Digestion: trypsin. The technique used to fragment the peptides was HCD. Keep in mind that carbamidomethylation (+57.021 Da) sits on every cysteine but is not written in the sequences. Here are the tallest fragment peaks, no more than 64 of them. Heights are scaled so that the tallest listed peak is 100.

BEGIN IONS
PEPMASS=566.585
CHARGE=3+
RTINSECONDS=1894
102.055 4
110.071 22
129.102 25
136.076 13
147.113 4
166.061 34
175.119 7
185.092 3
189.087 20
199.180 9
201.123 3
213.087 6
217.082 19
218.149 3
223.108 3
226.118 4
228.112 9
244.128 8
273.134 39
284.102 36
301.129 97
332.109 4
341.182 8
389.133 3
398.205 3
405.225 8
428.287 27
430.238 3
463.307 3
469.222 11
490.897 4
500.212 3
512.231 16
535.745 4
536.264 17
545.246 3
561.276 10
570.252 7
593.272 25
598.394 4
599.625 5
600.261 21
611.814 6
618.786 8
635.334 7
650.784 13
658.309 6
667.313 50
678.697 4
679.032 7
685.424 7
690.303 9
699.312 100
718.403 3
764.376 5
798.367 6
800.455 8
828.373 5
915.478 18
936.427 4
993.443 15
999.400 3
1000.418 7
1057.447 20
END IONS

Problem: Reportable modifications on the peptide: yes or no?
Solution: Yes, the peptide bears oxidation on M13.

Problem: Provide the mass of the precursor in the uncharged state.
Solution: 1696.733 Da, the result of (m/z minus 1.00728) times 3.

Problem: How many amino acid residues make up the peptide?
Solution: Its length is 14 residues.

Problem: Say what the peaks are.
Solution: y1 175.119 | y3 469.222 | y4 600.261 | y6 828.373 | y8 1000.418 | y9 1057.447 | y10^2+ 593.272 | y11^2+ 650.784 | y12^2+ 699.312 | y13^3+ 512.231 | b2 301.129 | b9^2+ 500.212 | y3-CH4SO 405.225 | y4-CH4SO 536.264 | y5-CH4SO 635.334 | y6-CH4SO 764.376 | y8-CH4SO 936.427 | y9-CH4SO 993.443 | y10-CH4SO^2+ 561.276 | y11-CH4SO^2+ 618.786 | y12-CH4SO^2+ 667.313 | y12-H2O^2+ 690.303 | a2 273.134 | internal PD-CO 185.092 | internal PD 213.087 | internal DK 244.128 | internal PDK 341.182 | internal PDKG 398.205 | internal PDKGGD 570.252 | immonium E 102.055 | immonium H 110.071 | immonium Y 136.076

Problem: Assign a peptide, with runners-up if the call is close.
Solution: YHPDKGGDEVMFM[+15.9949]R
Certainty: fairly confident